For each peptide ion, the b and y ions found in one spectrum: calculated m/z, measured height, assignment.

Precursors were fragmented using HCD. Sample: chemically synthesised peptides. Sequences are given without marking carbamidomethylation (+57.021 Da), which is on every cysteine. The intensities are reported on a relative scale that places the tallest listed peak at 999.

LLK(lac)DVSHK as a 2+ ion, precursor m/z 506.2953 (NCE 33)
(147.113 231) [y1]
(227.175 200) [b2]
(284.172 171) [y2]
(371.204 158) [y3]
(393.211 148) [y6(2+)]
(427.292 78) [b3]
(449.753 264) [y7(2+)]
(470.272 154) [y4]
(585.299 361) [y5]
(785.415 999) [y6]
(898.499 222) [y7]

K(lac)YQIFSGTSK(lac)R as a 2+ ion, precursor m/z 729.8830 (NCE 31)
(175.119 978) [y1]
(364.187 348) [b2]
(375.235 194) [y2]
(462.267 149) [y3]
(492.245 394) [b3]
(548.293 11) [y9(2+)]
(605.329 47) [b4]
(620.336 30) [y5]
(707.368 414) [y6]
(854.437 999) [y7]
(896.451 28) [b7]
(967.521 469) [y8]
(1084.531 37) [b9]
(1095.579 297) [y9]
(1258.643 85) [y10]

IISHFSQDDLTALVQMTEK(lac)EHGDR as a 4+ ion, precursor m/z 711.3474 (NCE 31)
(175.119 897) [y1]
(205.094 237) [y5(3+)]
(227.175 348) [b2]
(290.146 17) [y2]
(347.167 197) [y3]
(407.196 107) [y6(2+)]
(451.266 111) [b4]
(464.730 10) [b8(2+)]
(471.717 37) [y7(2+)]
(484.226 483) [y4]
(522.241 519) [y8(2+)]
(522.243 519) [b9(2+)]
(529.259 32) [y13(3+)]
(587.761 363) [y9(2+)]
(613.269 240) [y5]
(629.309 25) [b11(2+)]
(638.979 62) [y16(3+)]
(651.791 369) [y10(2+)]
(664.828 204) [b12(2+)]
(685.367 70) [b6]
(701.325 616) [y11(2+)]
(721.370 152) [b13(2+)]
(757.867 292) [y12(2+)]
(793.386 261) [y13(2+)]
(813.385 231) [y6]
(813.425 13) [b7]
(843.909 482) [y14(2+)]
(928.452 217) [b8]
(942.428 213) [y7]
(1015.499 12) [b18(2+)]
(1043.475 999) [y8]
(1043.479 999) [b9]
(1156.563 94) [b10]
(1174.516 226) [y9]
(1248.607 133) [b21(2+)]
(1302.574 183) [y10]
(1328.648 49) [b12]

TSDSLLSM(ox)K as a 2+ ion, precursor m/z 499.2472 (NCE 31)
(147.113 999) [y1]
(189.087 639) [b2]
(294.148 385) [y2]
(304.114 264) [b3]
(381.180 638) [y3]
(494.264 490) [y4]
(607.348 106) [y5]
(694.380 492) [y6]
(704.346 27) [b7]
(809.407 747) [y7]
(851.382 122) [b8]
(896.439 273) [y8]

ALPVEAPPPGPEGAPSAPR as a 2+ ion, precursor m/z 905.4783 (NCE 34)
(175.119 96) [y1]
(185.128 26) [b2]
(272.172 24) [y2]
(282.181 45) [b3]
(381.250 13) [b4]
(441.227 11) [y9(2+)]
(510.292 21) [b5]
(518.265 145) [y11(2+)]
(527.294 72) [y5]
(566.791 409) [y12(2+)]
(581.329 38) [b6]
(598.331 16) [y6]
(615.317 513) [y13(2+)]
(650.836 20) [y14(2+)]
(655.352 58) [y7]
(678.382 12) [b7]
(881.448 35) [y9]
(938.469 52) [y10]
(1035.522 235) [y11]
(1132.575 286) [y12]
(1212.626 48) [b13]
(1229.627 999) [y13]
(1300.664 116) [y14]
(1429.707 87) [y15]
(1528.775 20) [y16]
(1625.828 22) [y17]

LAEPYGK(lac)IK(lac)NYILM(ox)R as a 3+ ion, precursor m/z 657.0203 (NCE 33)
(175.119 594) [y1]
(185.128 999) [b2]
(314.171 276) [b3]
(322.154 188) [y2]
(435.238 715) [y3]
(548.323 607) [y4]
(569.818 125) [y8(2+)]
(711.386 550) [y5]
(825.429 684) [y6]
(828.445 116) [y12(2+)]
(944.509 662) [b8]
(1025.545 457) [y7]
(1138.629 245) [y8]
(1395.766 117) [y10]

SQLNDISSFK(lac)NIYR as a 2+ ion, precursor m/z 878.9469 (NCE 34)
(175.119 999) [y1]
(216.098 495) [b2]
(329.182 172) [b3]
(338.182 112) [y2]
(765.425 108) [y5]
(912.494 130) [y6]
(999.526 137) [y7]
(1086.558 507) [y8]
(1199.642 204) [y9]
(1314.669 163) [y10]
(1428.712 201) [y11]
(1541.796 155) [y12]